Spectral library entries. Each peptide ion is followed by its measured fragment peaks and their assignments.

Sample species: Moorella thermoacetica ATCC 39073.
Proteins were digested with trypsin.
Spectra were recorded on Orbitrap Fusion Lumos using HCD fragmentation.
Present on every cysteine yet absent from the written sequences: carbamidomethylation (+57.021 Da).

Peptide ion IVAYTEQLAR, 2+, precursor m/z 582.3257
-----
  120.081 (63)
  129.103 (29)
  136.076 (65) = immonium Y
  143.118 (42)
  158.092 (25) = y1-NH3
  171.113 (23)
  172.072 (57)
  175.119 (153) = y1
  178.251 (51)
  183.113 (60)
  185.165 (452) = a2
  200.139 (27)
  207.113 (44)
  211.107 (48)
  213.160 (262) = b2
  216.098 (26)
  228.135 (123)
  240.134 (34)
  267.145 (47)
  272.171 (50)
  276.135 (23)
  284.197 (85) = b3
  285.156 (296)
  304.160 (41)
  352.234 (40)
  353.218 (137)
  360.199 (127)
  362.181 (41)
  370.248 (27)
  433.208 (44)
  487.299 (67) = y4
  489.241 (90)
  546.291 (54)
  572.804 (29)
  600.276 (37)
  616.343 (80) = y5
  617.316 (236)
  618.303 (129)
  677.327 (47)
  688.364 (196)
  717.390 (264) = y6
  747.353 (25)
  748.348 (28)
  764.369 (382)
  765.372 (743)
  776.408 (24)
  835.432 (90)
  873.450 (73)
  877.454 (31)
  878.456 (89)
  879.473 (24)
  880.453 (294) = y7
  888.456 (31)
  933.478 (40) = y8-H2O
  934.475 (147)
  935.477 (441)
  949.481 (36)
  951.490 (1000) = y8
  1014.484 (56)
  1032.493 (49)
  1048.521 (30)
  1049.521 (210)
  1050.546 (180)
  1060.494 (40)
-----
ID confidence: 99%

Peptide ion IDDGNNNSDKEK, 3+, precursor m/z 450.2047
-----
  129.103 (161) = y1-H2O
  130.086 (113) = y1-NH3
  147.113 (155) = y1
  147.625 (101)
  147.637 (57)
  147.648 (49)
  156.078 (49)
  158.093 (111)
  175.119 (232)
  178.244 (331)
  183.113 (73)
  185.056 (92) = SD-H2O internal
  201.123 (140) = a2
  203.066 (82) = SD internal
  229.118 (96) = b2
  231.061 (117) = DD internal
  233.160 (50)
  258.145 (112) = y2-H2O
  266.119 (130)
  276.156 (122) = y2
  294.150 (85)
  322.188 (462)
  334.361 (50)
  337.161 (90)
  338.106 (54)
  348.666 (48)
  351.171 (63)
  352.739 (56)
  362.027 (107)
  363.025 (72)
  364.027 (132)
  366.106 (50)
  386.240 (1000) = y3-H2O
  393.720 (47)
  404.254 (133) = y3
  415.037 (66)
  416.193 (95)
  428.696 (45)
  432.078 (49)
  432.232 (105)
  433.218 (180)
  434.203 (78)
  465.328 (50)
  467.843 (63)
  494.723 (95) = y9-NH3 2+
  503.233 (218) = y9 2+
  519.282 (76) = y4
  522.155 (47)
  560.747 (237) = y10 2+
  601.239 (46)
  606.310 (193) = y5
  609.256 (78) = y11-H2O 2+
  609.747 (87) = y11-NH3 2+
  618.265 (391) = y11 2+
  703.329 (71) = y6-NH3
  720.350 (95) = y6
  755.331 (50)
  817.372 (82) = y7-NH3
  834.400 (128) = y7
  971.404 (72)
  988.430 (77) = y9-NH3
  1006.446 (53)
  1153.817 (50)
  1334.541 (47)
-----
ID confidence: 99%

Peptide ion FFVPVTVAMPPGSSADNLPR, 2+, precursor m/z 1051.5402
-----
  116.838 (132)
  116.849 (29)
  116.895 (23)
  120.081 (39) = immonium F
  123.392 (31)
  169.134 (55) = VP-CO internal
  175.119 (108) = y1
  178.246 (239)
  197.129 (52) = VP internal
  199.181 (41)
  201.124 (23) = VT internal
  229.094 (28)
  258.110 (27)
  267.149 (93) = a2
  272.170 (38) = y2
  280.165 (92) = PVT-H2O internal
  295.144 (115) = b2
  298.176 (93) = PVT internal
  305.162 (46)
  372.154 (23)
  376.201 (28) = b3-H2O
  379.234 (57)
  397.244 (57) = VPVT internal
  440.286 (24)
  450.271 (43)
  468.281 (113) = PVTVA internal
  477.247 (26)
  499.300 (158) = y4
  523.329 (24)
  555.780 (73) = y11 2+
  581.306 (36)
  596.839 (26)
  599.322 (38) = PVTVAM internal
  752.921 (37)
  797.399 (35) = y16-H2O 2+
  809.942 (108)
  838.898 (24)
  839.386 (29)
  846.455 (24)
  867.507 (80)
  910.487 (301)
  916.444 (60) = y9
  1013.499 (74) = y10
  1025.491 (29)
  1029.569 (135)
  1042.576 (114)
  1092.533 (69) = y11-H2O
  1110.555 (1000) = y11
  1192.668 (318)
  1235.643 (249)
  1241.593 (224) = y12
  1312.630 (293) = y13
  1374.715 (76)
  1411.701 (84) = y14
  1487.807 (25)
  1512.734 (122) = y15
  1513.706 (24)
  1601.859 (23)
  1608.886 (30)
  1708.868 (112) = y17
  1709.920 (28)
  1730.880 (26)
  1900.035 (34)
  1928.028 (41)
-----
ID confidence: 99%

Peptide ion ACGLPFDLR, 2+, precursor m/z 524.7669
-----
  110.071 (95)
  120.081 (81) = immonium F
  129.102 (44)
  130.065 (48)
  136.076 (137)
  141.103 (99)
  147.113 (43)
  159.092 (106)
  169.097 (107)
  170.060 (52)
  175.119 (161) = y1
  178.237 (72)
  178.257 (78)
  181.134 (39)
  185.164 (40)
  198.088 (234)
  199.181 (52)
  200.142 (35)
  204.081 (68) = a2
  215.049 (73)
  218.059 (44) = CG internal
  232.075 (168) = b2
  235.108 (35) = FD-CO internal
  251.151 (50)
  255.148 (71)
  262.151 (51)
  263.102 (59) = FD internal
  272.176 (142)
  288.203 (369) = y2
  289.097 (421) = b3
  315.121 (73)
  324.180 (44) = y5 2+
  329.119 (83)
  331.142 (79) = CGL internal
  360.155 (48) = PFD internal
  360.200 (46)
  366.178 (35)
  371.663 (153)
  374.187 (106)
  379.202 (38)
  394.667 (39)
  417.221 (47)
  434.187 (37)
  434.681 (39)
  443.193 (588)
  461.247 (103)
  480.258 (41)
  513.246 (44)
  515.776 (35)
  598.311 (55)
  630.328 (46) = y5-NH3
  647.351 (1000) = y5
  651.349 (81)
  677.369 (43)
  748.403 (203)
  760.437 (62) = y6
  766.374 (107)
  786.447 (39)
  817.457 (575) = y7
  836.432 (63)
  861.486 (55)
  879.459 (109)
  885.518 (39)
  950.490 (105)
-----
ID confidence: 99%

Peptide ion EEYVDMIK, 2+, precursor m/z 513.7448
-----
  110.072 (275)
  120.081 (58)
  129.066 (101)
  129.103 (96) = y1-H2O
  130.066 (74)
  130.087 (102) = y1-NH3
  136.076 (1000) = immonium Y
  147.113 (187) = y1
  159.092 (96)
  175.119 (181)
  178.249 (154)
  195.076 (93)
  197.129 (325)
  213.087 (138)
  215.139 (171)
  219.080 (40)
  223.156 (157)
  231.097 (130) = a2
  235.118 (55)
  235.144 (152)
  241.082 (145) = b2-H2O
  247.075 (65)
  251.150 (178)
  253.093 (153)
  259.093 (79) = b2
  260.197 (133) = y2
  276.167 (77)
  346.146 (71) = VDM internal
  365.172 (71)
  378.166 (170) = YVD internal
  380.207 (42)
  384.702 (40) = y6 2+
  391.237 (163) = y3
  398.145 (48)
  404.148 (95) = b3-H2O
  404.226 (121)
  416.156 (129)
  432.258 (68)
  439.171 (39)
  449.726 (89)
  475.215 (43)
  483.733 (89)
  491.762 (84)
  497.213 (39)
  504.748 (99)
  506.265 (614) = y4
  509.208 (40) = YVDM internal
  510.239 (232)
  533.306 (99)
  567.290 (194)
  567.753 (76)
  605.333 (387) = y5
  618.229 (48)
  640.276 (99)
  649.284 (130)
  678.319 (40)
  696.331 (277)
  719.385 (96)
  731.282 (48)
  768.397 (405) = y6
  792.462 (69)
  882.413 (449)
  955.403 (46)
  979.508 (51)
-----
ID confidence: 99%

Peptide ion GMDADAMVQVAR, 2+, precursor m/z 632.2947
-----
  120.081 (23)
  141.066 (31)
  159.077 (91) = DA-CO internal
  161.075 (424) = a2
  175.119 (164) = y1
  178.248 (48)
  187.072 (114) = DA internal
  187.090 (46)
  189.070 (233) = b2
  215.085 (25)
  228.134 (40) = VQ internal
  229.133 (29)
  232.112 (30)
  244.092 (67)
  246.156 (144) = y2
  247.075 (74) = MD internal
  258.108 (34) = ADA internal
  276.134 (24)
  302.098 (137) = DAD internal
  304.096 (505) = b3
  318.113 (63) = MDA internal
  328.199 (29) = y3-NH3
  330.111 (48)
  340.117 (27)
  345.225 (122) = y3
  347.139 (50) = a4
  359.176 (32) = MVQ internal
  373.136 (70) = DADA internal
  375.134 (62) = b4
  396.151 (30)
  411.150 (43)
  417.182 (29) = DAMV internal
  430.157 (30)
  433.138 (27) = MDAD internal
  444.152 (26)
  455.274 (30) = y4-H2O
  456.258 (55) = y4-NH3
  472.147 (58) = b5-H2O
  473.283 (385) = y4
  490.159 (43) = b5
  504.174 (33)
  528.175 (33)
  540.290 (25)
  541.293 (35)
  543.189 (30) = b6-H2O
  561.198 (48) = b6
  572.352 (586) = y5
  703.393 (745) = y6
  739.398 (30)
  740.400 (32)
  774.430 (923) = y7
  825.487 (30)
  826.487 (30)
  852.474 (23)
  853.481 (38)
  872.438 (25) = y8-NH3
  889.457 (1000) = y8
  960.493 (478) = y9
  967.503 (25)
  968.506 (72)
  969.509 (76)
  1057.503 (40) = y10-H2O
  1075.521 (715) = y10
  1097.573 (25)
-----
ID confidence: 99%